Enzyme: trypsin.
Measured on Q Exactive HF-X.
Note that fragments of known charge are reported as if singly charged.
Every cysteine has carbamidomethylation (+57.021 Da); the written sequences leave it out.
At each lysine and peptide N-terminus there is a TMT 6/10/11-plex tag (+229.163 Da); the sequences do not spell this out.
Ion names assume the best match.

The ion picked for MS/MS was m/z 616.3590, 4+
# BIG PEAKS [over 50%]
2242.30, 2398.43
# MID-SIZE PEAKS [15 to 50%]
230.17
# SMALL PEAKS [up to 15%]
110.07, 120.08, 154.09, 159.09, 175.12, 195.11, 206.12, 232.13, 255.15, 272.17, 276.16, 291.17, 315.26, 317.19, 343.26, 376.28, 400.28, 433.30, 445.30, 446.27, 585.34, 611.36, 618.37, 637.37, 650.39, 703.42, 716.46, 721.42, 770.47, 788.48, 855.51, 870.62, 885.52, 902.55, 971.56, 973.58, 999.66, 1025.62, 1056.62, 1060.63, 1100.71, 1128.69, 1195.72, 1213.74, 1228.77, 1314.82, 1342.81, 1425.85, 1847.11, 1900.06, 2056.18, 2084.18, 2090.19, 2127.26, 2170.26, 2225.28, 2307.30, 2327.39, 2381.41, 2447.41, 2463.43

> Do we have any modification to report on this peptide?
Yes. Modification list: oxidation on M9.

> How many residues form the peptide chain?
15 residues.

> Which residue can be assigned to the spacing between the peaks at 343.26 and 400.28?
Gap 57.02: glycine (G), residue mass 57.02.

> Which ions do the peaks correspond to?
175.12 y1 | 272.17 y2 | 716.46 y4 | 902.55 y5 | 973.58 y6 | 343.26 b1 | 400.28 b2 | 870.62 b4 | 999.66 b5 | 1100.71 b6 | 1228.77 b7 | 1342.81 b8 | 255.15 y2-17 | 885.52 y5-17 | 1056.62 y7-64 | 2056.18 y14-64 | 1425.85 b9-64 | 2127.26 b13-64 | 315.26 a1 | 1314.82 a8 | 159.09 imm. W | 230.17 whole tag

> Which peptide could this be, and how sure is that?
1. LGLKETQNM[Oxidation]AWSKPR [99%]

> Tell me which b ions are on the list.
b1, b2, b4, b5, b6, b7 and b8.

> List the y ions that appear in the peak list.
y1, y2, y4, y5 and y6.

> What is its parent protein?
Mitochondrial import inner membrane translocase subunit Tim23 (TIMM23, O14925), residues 98 to 112.